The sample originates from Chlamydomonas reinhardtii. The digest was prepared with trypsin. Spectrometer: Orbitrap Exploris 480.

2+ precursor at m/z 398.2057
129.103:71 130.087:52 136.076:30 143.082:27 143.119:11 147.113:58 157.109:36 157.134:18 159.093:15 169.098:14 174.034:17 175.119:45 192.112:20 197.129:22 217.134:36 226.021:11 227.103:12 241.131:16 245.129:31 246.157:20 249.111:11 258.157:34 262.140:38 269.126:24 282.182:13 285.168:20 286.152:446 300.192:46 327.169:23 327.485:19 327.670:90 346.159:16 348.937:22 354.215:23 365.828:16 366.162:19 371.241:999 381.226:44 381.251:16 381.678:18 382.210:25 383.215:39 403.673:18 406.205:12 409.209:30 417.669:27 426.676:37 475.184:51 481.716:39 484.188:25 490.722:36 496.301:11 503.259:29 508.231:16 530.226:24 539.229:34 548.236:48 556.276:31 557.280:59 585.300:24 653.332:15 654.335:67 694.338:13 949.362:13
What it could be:
- AAPFFDK (prob. 90%)
Theoretical neutral mass: 794.3963 Da
Explained intensity: 11%
Protein: Long-chain-fatty-acid--CoA ligase (CHLRE_13g566650v5, A0A2K3CZB0)
Location: 369-375
Protein's organism: Chlamydomonas reinhardtii
Order not fixed by the main ion series: none
Ions assigned: 129.103 = y1-18, 147.113 = y1, 130.087 = y1-17, 262.140 = y2, 556.276 = y4, 409.209 = y3, 143.082 = b2, 327.169 = y5^2+, 653.332 = y5